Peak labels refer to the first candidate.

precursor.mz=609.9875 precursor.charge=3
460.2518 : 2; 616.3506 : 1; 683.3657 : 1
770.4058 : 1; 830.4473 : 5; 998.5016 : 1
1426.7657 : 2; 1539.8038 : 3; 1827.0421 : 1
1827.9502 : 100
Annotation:
460.25  y4
616.35  y5
830.45  y7
1426.77  y13
683.37  b6
998.50  b9
1827.95  prec
Suggested sequence: MRNPALSIDVDRPTSR
Chance of being right: 0.90
Modified residues: none | Chemical formula: C75H130N26O25S | Matched intensity: 95%

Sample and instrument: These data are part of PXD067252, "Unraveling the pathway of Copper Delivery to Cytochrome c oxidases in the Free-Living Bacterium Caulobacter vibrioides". Biological source: Caulobacter vibrioides NA1000. Sample conditions: strain: NA1000; material: whole cells. Protein digestion was performed with trypsin. The instrument used was timsTOF Pro.